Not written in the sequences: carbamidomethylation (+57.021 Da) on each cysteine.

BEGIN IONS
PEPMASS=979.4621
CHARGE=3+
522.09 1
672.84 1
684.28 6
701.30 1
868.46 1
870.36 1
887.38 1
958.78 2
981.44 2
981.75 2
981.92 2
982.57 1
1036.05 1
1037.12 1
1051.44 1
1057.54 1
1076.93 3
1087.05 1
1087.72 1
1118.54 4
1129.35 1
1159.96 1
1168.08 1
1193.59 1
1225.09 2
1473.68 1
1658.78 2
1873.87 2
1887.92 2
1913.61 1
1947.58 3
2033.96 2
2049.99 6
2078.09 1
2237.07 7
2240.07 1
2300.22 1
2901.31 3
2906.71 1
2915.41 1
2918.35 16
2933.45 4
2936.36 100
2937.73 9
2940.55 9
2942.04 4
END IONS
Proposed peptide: QGAACNVWYLNSVEM(ox)ESLTGHQAVQK
ID confidence: probable, 90%
Mods: oxidation on M15
Explained intensity: 57%
Backbone bonds with an ion: 6 of 25
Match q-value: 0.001
Protein: Tensin-3 (Tns3, Q5SSZ5)
Order not fixed by the main ion series: Q1-C5, Y9-E14, M15-L18, T19-K26
Assigned peaks: 672.84 y12^2, 684.28 b7-NH3, 701.30 b7, 868.46 y8, 870.36 b8-NH3, 887.38 b8, 1118.54 y19^2, 1168.08 y20^2, 1225.09 y21^2, 2049.99 y18, 2936.36 precursor

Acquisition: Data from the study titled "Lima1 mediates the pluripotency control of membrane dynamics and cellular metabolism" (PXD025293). organism=Mus musculus. Conditions of this sample: treatment: proximity-dependent biotinylation of Lima1 interactors; extract: anti-biotin antibody enrichment of biotinylated peptides. The enzyme used for digestion was trypsin. Analysis was carried out on timsTOF Pro. Peaks come from MaxQuant's processed lists, in which most multiply charged fragments are given as 1+.